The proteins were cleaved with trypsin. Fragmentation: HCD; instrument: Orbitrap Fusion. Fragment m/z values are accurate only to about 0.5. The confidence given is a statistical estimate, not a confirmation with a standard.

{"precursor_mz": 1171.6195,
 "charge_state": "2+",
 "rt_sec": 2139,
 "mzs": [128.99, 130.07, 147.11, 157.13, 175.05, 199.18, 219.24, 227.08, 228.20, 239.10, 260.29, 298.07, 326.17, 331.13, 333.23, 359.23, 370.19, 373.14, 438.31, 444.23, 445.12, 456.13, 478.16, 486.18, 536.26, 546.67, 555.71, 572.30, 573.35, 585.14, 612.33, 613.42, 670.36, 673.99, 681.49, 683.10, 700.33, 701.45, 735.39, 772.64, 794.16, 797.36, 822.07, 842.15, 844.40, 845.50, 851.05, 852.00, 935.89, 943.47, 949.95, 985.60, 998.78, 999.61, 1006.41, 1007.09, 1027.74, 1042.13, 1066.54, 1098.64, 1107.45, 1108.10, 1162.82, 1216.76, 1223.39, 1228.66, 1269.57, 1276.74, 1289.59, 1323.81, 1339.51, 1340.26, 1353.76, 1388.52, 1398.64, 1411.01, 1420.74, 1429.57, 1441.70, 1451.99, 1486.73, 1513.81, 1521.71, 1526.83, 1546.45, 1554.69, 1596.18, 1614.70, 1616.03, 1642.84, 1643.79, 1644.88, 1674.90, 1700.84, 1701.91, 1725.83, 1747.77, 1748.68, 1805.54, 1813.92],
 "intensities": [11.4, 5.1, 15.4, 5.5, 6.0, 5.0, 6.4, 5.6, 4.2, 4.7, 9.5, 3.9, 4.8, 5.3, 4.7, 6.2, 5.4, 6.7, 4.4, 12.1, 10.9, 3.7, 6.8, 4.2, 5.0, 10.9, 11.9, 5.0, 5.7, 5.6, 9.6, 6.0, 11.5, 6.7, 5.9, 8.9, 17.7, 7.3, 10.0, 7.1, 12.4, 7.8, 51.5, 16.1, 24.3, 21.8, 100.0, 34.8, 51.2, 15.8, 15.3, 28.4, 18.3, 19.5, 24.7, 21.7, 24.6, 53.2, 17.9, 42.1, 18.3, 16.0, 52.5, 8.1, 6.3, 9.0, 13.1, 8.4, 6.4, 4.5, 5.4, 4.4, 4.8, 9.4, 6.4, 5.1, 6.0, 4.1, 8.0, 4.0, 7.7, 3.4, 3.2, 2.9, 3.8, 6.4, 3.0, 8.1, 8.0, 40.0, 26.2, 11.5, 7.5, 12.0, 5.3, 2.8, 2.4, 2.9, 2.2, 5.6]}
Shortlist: {"KSDNPSITRDVSGEGVQQALLK": "near certain"}
Modifications: none; Elemental formula: C98H168N30O36; Calculated monoisotopic mass: 2341.2238 Da; Error: +0.3 ppm; Bonds covered: 12 of 21; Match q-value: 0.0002; Precursor neutral mass: 2341.224 Da
Assigned peaks: {"147.11": "y1 +K", "260.29": "y2 +L", "373.14": "y3 +L", "444.23": "y4 +A", "572.30": "y5 +Q", "700.33": "y6 +Q", "985.60": "y9 +EGV", "1228.66": "y12 +VSG", "1006.41": "y19++", "1107.45": "y21++ +SD", "331.13": "b3 +KSD", "999.61": "b9", "1486.73": "b14", "1642.84": "b16 +GV", "822.07": "b16++", "1042.13": "b20++", "128.99": "y1-H2O", "199.18": "b2-NH3", "612.33": "b6-NH3", "1526.83": "b15-NH3", "949.95": "b18++ or y18++", "1098.64": "b21++ or y21-H2O++", "1162.82": "parent-H2O++", "701.45": "y6 13C", "1643.79": "b16 13C"}